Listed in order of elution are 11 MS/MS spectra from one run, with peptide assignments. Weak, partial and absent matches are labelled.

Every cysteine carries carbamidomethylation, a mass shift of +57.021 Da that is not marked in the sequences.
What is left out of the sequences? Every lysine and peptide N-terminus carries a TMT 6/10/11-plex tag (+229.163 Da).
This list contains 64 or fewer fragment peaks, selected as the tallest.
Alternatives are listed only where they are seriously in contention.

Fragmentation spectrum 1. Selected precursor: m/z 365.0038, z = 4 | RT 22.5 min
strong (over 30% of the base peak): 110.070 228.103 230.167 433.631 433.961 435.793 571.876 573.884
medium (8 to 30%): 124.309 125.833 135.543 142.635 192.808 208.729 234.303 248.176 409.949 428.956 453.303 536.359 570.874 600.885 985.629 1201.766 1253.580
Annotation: y7++ = 435.793
Proposed sequence: KVRTIIIR (35%) or other (65%)

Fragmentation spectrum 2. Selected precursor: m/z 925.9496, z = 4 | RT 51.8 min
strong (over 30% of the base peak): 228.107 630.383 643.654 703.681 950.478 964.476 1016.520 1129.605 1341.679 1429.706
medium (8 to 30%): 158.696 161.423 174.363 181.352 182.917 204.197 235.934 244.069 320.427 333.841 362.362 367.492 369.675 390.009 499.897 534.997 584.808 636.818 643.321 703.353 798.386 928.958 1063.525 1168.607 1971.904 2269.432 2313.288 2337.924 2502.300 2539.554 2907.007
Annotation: y5 = 630.383; y8 +EQE = 1016.520; y9 +L = 1129.605; y11 +PD = 1341.679; b6 = 1168.607; b6++ = 584.808; b13++ = 928.958; b14++ +A = 964.476; b14+++ = 643.321; b16++ +PT = 1063.525; b14+++ M+1 = 643.654
Proposed sequence: SKYSEDSRETTGGAPTM(ox)SPDLEQEQLTIR (90%)
Protein's organism: Mus musculus
Order taken from the database: S1-D6, S7-G13, P15-T16, M17-S18, P19-D20, E22-E24, Q25-R29

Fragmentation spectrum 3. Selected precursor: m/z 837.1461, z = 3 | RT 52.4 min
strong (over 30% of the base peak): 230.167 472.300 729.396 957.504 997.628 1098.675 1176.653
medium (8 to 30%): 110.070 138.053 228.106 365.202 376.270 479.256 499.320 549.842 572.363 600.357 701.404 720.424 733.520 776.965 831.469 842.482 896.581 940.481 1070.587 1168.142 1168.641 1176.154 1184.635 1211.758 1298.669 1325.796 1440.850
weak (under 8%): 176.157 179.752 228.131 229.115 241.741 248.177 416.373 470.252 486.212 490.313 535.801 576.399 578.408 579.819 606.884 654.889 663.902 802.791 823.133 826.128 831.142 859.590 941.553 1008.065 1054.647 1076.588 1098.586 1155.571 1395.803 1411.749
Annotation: none
Proposed sequence: unknown

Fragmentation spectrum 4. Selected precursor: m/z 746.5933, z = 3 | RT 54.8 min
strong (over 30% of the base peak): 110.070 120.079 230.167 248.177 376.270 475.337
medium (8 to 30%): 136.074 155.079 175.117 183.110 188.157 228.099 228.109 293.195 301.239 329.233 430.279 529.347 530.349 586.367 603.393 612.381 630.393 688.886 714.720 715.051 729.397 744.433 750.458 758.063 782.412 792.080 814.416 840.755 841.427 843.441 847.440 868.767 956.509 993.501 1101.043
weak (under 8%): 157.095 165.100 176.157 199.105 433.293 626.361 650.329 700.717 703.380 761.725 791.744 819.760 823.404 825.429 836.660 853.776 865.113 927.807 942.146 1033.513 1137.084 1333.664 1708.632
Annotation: none
Proposed sequence: unidentified

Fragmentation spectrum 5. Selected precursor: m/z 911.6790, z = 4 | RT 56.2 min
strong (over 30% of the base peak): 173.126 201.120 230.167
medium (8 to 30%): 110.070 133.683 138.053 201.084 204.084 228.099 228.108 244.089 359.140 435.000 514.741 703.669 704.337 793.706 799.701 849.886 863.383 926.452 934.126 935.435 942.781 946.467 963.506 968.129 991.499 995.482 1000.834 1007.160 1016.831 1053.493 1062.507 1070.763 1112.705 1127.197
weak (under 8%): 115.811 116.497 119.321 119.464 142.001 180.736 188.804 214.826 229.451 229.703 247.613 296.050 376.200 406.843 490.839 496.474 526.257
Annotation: none
Proposed sequence: unassigned

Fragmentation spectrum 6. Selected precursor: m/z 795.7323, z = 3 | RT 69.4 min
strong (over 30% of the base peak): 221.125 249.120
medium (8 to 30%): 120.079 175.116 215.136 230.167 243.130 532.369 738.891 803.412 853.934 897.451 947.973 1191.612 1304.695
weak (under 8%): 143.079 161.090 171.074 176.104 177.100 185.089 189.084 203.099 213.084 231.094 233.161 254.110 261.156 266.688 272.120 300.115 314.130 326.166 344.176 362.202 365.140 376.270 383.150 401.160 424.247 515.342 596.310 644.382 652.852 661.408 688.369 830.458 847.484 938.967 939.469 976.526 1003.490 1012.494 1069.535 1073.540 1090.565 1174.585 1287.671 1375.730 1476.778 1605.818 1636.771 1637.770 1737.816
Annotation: none
Proposed sequence: unknown

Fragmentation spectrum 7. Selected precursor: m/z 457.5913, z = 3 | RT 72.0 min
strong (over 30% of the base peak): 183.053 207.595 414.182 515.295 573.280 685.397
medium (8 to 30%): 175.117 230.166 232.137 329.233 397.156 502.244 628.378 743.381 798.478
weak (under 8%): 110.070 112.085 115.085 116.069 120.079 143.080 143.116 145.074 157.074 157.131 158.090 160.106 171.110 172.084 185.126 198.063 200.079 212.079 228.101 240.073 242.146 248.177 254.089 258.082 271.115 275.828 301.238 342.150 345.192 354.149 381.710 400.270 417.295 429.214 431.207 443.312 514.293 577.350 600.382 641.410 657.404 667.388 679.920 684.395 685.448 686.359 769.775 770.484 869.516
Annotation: none
Proposed sequence: none found

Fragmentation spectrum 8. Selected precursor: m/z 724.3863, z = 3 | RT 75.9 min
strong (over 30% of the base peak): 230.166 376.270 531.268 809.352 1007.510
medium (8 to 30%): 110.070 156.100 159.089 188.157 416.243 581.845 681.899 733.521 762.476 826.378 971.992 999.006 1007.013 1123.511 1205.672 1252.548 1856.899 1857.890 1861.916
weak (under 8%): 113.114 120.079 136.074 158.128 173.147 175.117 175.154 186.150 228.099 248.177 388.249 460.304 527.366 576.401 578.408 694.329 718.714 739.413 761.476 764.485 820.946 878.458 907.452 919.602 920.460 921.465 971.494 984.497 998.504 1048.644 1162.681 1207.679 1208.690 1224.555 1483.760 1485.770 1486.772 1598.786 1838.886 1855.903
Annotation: none
Proposed sequence: no confident match

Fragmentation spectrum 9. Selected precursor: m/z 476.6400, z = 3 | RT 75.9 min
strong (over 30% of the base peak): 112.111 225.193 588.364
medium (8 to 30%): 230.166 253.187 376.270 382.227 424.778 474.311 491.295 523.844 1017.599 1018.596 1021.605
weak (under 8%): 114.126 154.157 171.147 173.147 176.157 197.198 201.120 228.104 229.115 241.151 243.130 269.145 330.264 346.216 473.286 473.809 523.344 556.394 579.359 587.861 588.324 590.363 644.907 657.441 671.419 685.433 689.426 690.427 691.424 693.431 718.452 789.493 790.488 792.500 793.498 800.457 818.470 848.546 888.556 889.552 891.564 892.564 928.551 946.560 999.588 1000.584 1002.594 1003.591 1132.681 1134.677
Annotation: none
Proposed sequence: not identified

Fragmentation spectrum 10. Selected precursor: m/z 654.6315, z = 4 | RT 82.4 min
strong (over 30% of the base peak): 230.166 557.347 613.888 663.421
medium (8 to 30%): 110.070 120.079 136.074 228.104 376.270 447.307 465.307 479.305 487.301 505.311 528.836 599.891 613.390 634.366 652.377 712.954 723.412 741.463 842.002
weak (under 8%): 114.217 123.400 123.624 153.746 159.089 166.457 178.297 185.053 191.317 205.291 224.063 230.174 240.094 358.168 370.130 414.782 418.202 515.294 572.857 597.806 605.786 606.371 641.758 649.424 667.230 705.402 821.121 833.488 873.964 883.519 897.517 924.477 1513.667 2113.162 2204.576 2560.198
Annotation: none
Proposed sequence: unidentified

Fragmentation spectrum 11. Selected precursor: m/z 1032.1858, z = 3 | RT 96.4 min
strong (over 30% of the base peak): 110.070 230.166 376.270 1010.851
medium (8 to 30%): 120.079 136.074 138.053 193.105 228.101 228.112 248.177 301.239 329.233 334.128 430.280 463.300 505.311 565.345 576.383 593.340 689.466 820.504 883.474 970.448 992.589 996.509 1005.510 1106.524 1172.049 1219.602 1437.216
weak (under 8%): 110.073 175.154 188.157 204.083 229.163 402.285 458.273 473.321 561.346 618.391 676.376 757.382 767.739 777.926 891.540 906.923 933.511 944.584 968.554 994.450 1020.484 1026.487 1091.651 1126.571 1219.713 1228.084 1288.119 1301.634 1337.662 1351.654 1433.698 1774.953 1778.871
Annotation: y1 +K = 376.270; y2 +S = 463.300; y3 +L = 576.383; y4 +L = 689.466; y5 +M = 820.504; y6 +A = 891.540; y7 +T = 992.589; y8 +V = 1091.651; y9 +Q = 1219.713; b1 +V = 329.233; b2 +T = 430.280; b3 +Y = 593.340; b4-CH4SO = 676.376; b8-CH4SO = 1219.602; a1 = 301.239; a2 = 402.285; a3 = 565.345; parent-CH4SO+++ = 1010.851; Imm-F = 120.079; Imm-Y = 136.074; intact tag = 230.166
Proposed sequence: VTYM(ox)EEERNFTTEQVTAMLLSK (99%)
Protein's organism: Mus musculus
Order taken from the database: M4-E13

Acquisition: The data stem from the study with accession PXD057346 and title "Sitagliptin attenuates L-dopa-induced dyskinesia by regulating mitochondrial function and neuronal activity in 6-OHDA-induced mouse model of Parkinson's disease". Organism: Mus musculus. The peptides result from digestion with trypsin. The instrument in this experiment was Orbitrap Exploris 240; ions were fragmented by HCD.